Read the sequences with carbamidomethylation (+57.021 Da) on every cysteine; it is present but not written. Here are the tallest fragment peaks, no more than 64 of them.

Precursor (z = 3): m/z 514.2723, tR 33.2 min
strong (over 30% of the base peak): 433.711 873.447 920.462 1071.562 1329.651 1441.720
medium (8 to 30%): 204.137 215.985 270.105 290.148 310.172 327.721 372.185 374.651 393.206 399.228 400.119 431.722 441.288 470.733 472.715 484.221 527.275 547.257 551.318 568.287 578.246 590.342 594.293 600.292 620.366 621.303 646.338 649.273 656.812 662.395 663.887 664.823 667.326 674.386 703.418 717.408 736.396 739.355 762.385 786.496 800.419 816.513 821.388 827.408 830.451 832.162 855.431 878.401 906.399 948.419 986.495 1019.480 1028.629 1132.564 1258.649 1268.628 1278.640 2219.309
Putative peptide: VLAADPTHGQAGIYK [very strong, 99%]
Modified residues: none | Molecular formula: C69H109N19O21 | Theoretical neutral mass: 1539.8045 Da | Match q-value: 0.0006 | Order not fixed by the main ion series: A3-D5, P6-T7, A11-I13, Y14-K15
Peak assignments:
y2 +YK 310.172
y5 +AGI 551.318
y7 +GQ 736.396
y8 +H 873.447
y10 +PT 1071.562
y13++ +AAD 664.823
y14 +L 1441.720
b9++ 431.722
y10-H2O++ 527.275

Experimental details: Peptides were produced with trypsin as the protease. Instrument of acquisition: timsTOF Pro.